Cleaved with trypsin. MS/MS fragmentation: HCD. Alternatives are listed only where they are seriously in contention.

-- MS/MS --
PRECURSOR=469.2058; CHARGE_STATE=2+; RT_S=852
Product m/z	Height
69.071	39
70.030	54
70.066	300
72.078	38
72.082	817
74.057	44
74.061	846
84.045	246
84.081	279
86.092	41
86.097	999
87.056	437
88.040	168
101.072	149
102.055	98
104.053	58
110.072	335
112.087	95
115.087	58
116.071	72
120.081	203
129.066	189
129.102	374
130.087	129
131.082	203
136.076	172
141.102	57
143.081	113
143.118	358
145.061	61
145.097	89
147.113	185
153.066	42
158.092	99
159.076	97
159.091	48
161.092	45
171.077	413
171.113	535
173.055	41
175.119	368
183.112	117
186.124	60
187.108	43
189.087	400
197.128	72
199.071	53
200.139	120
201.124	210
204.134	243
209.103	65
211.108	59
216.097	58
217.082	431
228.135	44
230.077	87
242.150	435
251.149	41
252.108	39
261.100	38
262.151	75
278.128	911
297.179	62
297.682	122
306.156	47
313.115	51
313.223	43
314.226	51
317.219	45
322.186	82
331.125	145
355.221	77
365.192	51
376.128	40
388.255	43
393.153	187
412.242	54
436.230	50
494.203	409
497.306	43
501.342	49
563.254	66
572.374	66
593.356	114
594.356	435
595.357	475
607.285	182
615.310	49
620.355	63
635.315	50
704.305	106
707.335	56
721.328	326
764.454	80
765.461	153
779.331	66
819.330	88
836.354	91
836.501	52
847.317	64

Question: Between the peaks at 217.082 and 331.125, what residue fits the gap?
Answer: A difference of 114.043 is observed; it matches asparagine (N), residue mass 114.043.

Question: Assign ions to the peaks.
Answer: 74.061 [a(1)] | 86.097 [immonium L/I] | 87.056 [immonium N] | 88.040 [immonium D] | 112.087 [immonium R-NH3] | 158.092 [y(1)-NH3] | 175.119 [y(1)] | 189.087 [a(2)] | 199.071 [b(2)-H2O] | 217.082 [b(2)] | 261.100 [y(2)-NH3] | 278.128 [y(2)] | 313.115 [b(3)-H2O] | 331.125 [b(3)] | 376.128 [y(3)-NH3] | 393.153 [y(3)] | 494.203 [y(4)] | 607.285 [y(5)] | 704.305 [y(6)-NH3] | 721.328 [y(6)] | 819.330 [y(7)-NH3] | 836.354 [y(7)]

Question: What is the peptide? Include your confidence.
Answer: TDNLTDCR
Posterior probability: 0.99
Competing matches: none in contention

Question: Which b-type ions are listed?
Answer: b2 and b3.

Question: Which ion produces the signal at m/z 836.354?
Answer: mz=836.354; ion=y(7); description=the last 7 residues (DNLTDCR), charge 1+